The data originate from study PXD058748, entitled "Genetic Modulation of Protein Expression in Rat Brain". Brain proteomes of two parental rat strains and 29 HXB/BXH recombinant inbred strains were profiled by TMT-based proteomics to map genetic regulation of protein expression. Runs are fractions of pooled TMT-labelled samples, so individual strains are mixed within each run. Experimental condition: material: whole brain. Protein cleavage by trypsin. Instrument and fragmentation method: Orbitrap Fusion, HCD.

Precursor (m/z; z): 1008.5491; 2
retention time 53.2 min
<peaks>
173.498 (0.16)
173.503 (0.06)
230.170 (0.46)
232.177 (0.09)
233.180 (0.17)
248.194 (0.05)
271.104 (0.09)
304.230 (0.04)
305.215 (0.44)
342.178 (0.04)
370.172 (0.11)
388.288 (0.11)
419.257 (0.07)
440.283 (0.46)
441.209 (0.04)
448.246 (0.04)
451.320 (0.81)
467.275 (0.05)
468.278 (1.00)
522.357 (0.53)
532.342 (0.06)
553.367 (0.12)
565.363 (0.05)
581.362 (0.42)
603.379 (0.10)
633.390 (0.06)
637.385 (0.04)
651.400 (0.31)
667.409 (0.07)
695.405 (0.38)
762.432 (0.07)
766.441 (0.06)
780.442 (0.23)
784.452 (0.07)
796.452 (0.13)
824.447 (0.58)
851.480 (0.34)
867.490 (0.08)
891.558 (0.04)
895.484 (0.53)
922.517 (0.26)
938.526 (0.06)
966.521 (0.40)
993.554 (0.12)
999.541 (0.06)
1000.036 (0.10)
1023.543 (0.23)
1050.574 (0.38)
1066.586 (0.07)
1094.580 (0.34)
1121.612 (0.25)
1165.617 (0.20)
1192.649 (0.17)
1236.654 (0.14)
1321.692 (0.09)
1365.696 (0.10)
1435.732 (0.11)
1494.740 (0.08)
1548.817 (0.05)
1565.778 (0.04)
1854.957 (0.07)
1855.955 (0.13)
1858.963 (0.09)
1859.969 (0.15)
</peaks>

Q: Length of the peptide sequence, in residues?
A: The peptide is 14 residues long.

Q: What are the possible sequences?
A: [TMTpro]-YLNEAAGAAAEEAK[TMTpro] - high

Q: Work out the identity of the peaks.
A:
305.215,cleaved tag
440.283,a1
451.320,y1
468.278,b1
522.357,y2
553.367,a2
581.362,b2
633.390,y3-H2O
651.400,y3
667.409,a3
695.405,b3
762.432,y4-H2O
780.442,y4
796.452,a4
824.447,b4
851.480,y5
867.490,a5
895.484,b5
922.517,y6
938.526,a6
966.521,b6
993.554,y7
999.541,prec-H2O++
1000.036,prec-NH3++
1023.543,b7
1050.574,y8
1066.586,a8
1094.580,b8
1121.612,y9
1165.617,b9
1192.649,y10
1236.654,b10
1321.692,y11
1365.696,b11
1435.732,y12
1494.740,b12
1548.817,y13
1565.778,b13

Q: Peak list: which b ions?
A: b1, b2, b3, b4, b5, b6, b7, b8, b9, b10, b11, b12 and b13.

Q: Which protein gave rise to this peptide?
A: 5'-3' exoribonuclease 1 (Xrn1, D4ABN8), residues 369 to 382.

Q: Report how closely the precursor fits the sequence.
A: From the calculated m/z, 1008.5483, an error of +0.8 ppm follows.

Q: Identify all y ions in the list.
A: y1, y2, y3, y4, y5, y6, y7, y8, y9, y10, y11, y12 and y13.